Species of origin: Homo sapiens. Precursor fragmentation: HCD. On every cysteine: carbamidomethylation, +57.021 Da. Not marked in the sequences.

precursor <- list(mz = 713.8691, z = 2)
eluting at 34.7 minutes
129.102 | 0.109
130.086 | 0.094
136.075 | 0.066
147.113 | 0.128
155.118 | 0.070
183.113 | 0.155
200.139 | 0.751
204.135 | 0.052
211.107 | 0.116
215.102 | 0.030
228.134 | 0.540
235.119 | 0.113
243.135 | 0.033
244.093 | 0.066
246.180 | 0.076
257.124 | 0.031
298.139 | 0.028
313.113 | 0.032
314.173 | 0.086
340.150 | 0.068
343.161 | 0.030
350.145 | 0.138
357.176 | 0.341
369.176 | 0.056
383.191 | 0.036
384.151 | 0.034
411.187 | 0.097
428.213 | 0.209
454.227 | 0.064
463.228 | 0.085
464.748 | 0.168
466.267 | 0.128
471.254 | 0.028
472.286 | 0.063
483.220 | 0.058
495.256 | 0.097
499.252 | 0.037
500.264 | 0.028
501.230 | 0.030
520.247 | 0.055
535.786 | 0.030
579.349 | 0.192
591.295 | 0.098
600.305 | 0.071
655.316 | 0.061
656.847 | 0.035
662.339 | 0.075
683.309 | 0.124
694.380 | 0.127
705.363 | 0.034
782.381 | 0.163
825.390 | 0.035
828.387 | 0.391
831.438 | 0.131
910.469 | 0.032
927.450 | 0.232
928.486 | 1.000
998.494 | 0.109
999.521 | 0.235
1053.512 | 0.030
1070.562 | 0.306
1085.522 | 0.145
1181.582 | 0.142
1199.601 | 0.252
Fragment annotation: {"147.113": "y1 +K", "246.180": "y2 +V", "466.267": "y4 +GY", "579.349": "y5 +I", "694.380": "y6 +D", "831.438": "y7 +H", "928.486": "y8 +P", "464.748": "y8(2+)", "999.521": "y9 +A", "500.264": "y9(2+)", "1070.562": "y10 +A", "535.786": "y10(2+)", "1199.601": "y11 +E", "600.305": "y11(2+)", "656.847": "y12(2+) +L", "228.134": "b2 +NL", "357.176": "b3 +E", "428.213": "b4 +A", "499.252": "b5 +A", "129.102": "y1-18", "130.086": "y1-17", "910.469": "y8-18", "591.295": "y11-18(2+)", "211.107": "b2-17", "340.150": "b3-17", "411.187": "b4-17", "200.139": "a2", "471.254": "a5", "705.363": "parent-17(2+)", "235.119": "internal PH", "243.135": "internal LE", "314.173": "internal LEA", "350.145": "internal PHD", "369.176": "internal EAAP", "463.228": "internal PHDI", "520.247": "internal PHDIG", "683.309": "internal PHDIGY", "136.075": "imm(Y)"}
Best match: NLEAAPHDIGYVK, near certain
Modified residues: none | Calculated mass: 1425.7252 Da | Mass error: -1.1 ppm | Cleavages seen: 11 of 12 | Species: Homo sapiens | Order not shown by the fragments: G10-Y11